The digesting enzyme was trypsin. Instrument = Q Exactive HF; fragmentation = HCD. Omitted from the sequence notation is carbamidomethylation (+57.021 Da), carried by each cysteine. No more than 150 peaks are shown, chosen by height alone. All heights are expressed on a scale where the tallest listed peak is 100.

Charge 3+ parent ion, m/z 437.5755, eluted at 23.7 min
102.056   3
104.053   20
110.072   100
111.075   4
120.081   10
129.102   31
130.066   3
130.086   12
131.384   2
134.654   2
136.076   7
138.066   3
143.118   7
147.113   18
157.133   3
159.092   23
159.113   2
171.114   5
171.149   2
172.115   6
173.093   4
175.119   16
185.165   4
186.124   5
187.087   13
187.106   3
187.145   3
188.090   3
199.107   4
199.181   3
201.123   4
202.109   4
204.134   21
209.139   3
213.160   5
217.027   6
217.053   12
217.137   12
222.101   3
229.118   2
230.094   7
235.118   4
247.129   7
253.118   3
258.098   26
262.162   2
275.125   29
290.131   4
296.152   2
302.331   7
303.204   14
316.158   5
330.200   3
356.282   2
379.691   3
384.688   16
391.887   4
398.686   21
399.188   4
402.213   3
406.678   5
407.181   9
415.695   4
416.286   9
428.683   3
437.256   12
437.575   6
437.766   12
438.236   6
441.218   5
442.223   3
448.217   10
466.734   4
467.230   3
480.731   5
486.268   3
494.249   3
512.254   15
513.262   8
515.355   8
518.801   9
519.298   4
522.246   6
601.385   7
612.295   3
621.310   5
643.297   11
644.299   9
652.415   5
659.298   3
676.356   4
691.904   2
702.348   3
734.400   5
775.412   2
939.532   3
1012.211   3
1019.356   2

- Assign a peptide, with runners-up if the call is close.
  HHPTWHVIVGK
Confidence: almost certain, 99%
Other possibilities: none

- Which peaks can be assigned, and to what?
  y1	147.113
y2	204.134
y3	303.204
y4	416.286
y5	515.355
y6	652.415
y8	939.532
y9²⁺	518.801
y10³⁺	391.887
b2	275.125
b2²⁺	138.066
b5	659.298
b6²⁺	398.686
b7²⁺	448.217
y1-H2O	129.102
y1-NH3	130.086
y2-H2O	186.124
y2-NH3	187.106
a2	247.129
prec³⁺	437.575
internal PT-CO	171.114
internal VI-CO	185.165
internal PT	199.107
internal VI	213.160
internal HP	235.118
internal HPTW	522.246
internal PTWHV	621.310
internal PTWHVI	734.400
immonium H	110.072
immonium W	159.092
immonium H+i	111.075
b6²⁺+i	399.188
y9²⁺+i	519.298